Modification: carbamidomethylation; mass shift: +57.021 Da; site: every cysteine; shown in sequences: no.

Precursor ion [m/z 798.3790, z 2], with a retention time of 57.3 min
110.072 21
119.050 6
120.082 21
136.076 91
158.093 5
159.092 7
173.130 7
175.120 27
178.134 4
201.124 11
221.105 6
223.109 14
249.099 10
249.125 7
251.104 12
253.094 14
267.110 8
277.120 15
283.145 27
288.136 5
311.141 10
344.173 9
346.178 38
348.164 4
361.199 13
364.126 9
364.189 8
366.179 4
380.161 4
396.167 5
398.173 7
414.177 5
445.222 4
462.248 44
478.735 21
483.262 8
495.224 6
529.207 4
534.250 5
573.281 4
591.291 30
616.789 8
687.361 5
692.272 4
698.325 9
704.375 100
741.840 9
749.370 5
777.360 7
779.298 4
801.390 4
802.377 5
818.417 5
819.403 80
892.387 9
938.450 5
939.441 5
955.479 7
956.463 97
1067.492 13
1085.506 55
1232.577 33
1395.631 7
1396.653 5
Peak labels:
mz,ion
175.120,y1 +R
361.199,y2 +W
462.248,y3 +T
591.291,y4 +E
704.375,y5 +L
819.403,y6 +N[Deamidated]
956.463,y7 +H
478.735,y7(2+)
1085.506,y8 +E
1232.577,y9 +F
616.789,y9(2+)
1395.631,y10 +Y
698.325,y10(2+)
741.840,y11(2+) +S
201.124,b2 +LS
364.189,b3 +Y
777.360,b6 +FEH
892.387,b7 +N[Deamidated]
158.093,y1-NH3
344.173,y2-NH3
445.222,y3-NH3
573.281,y4-H2O
801.390,y6-H2O
802.377,y6-NH3
938.450,y7-H2O
939.441,y7-NH3
1067.492,y8-H2O
534.250,y8-H2O(2+)
346.178,b3-H2O
173.130,a2
749.370,a6
223.109,internal SY-CO
249.099,internal EH-H2O
249.125,internal FE-CO
251.104,internal SY
253.094,internal HN[Deamidated]
267.110,internal EH
277.120,internal FE
283.145,internal YF-CO
288.136,internal TW
311.141,internal YF
366.179,internal HN[Deamidated]L
380.161,internal SYF-H2O
396.167,internal FEH-H2O
398.173,internal SYF
414.177,internal FEH
495.224,internal EHN[Deamidated]L
529.207,internal FEHN[Deamidated]
110.072,imm H
120.082,imm F
136.076,imm Y
159.092,imm W
Suggested sequence: LSYFEHN[Deamidated]LETWR, 99%
Monoisotopic mass: 1594.7416 Da
Mass error: +1.2 ppm
Intensity explained: 93%
Backbone bonds with an ion: 11 of 11
From protein: Guanine nucleotide-binding protein-like 1 (GNL1, P36915)
Protein positions: 168-179
Observed mass: 1594.743 Da

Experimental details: This sample is of Homo sapiens origin. enzyme=trypsin. Fragmentation used: HCD.